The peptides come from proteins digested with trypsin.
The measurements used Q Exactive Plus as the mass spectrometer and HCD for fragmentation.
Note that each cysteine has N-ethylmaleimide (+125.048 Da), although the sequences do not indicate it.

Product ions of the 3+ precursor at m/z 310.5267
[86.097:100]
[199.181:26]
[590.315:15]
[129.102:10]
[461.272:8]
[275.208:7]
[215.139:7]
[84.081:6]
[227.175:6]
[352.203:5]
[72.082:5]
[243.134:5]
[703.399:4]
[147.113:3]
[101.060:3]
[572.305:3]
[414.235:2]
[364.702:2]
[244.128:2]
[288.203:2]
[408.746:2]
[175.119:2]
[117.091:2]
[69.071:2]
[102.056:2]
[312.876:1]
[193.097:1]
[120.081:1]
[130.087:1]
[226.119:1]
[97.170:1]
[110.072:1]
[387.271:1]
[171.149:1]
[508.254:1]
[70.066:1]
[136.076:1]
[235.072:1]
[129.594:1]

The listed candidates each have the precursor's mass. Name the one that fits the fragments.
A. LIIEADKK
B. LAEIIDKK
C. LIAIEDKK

LIIEADKK, option A.

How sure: firm
Annotated peaks: {"L/I immonium": 86.097, "a2+": 199.181, "y5+": 590.315, "y1-H2O+": 129.102, "y4+": 461.272, "y2+": 275.208, "int IE-CO": 215.139, "K-NH3 immonium": 84.081, "b2+": 227.175, "y6++": 352.203, "int IE": 243.134, "y6+": 703.399, "y1+": 147.113, "y5-H2O+": 572.305, "int DK": 244.128, "y7++": 408.746, "E immonium": 102.056, "y1-NH3+": 130.087, "y2-NH3++": 129.594}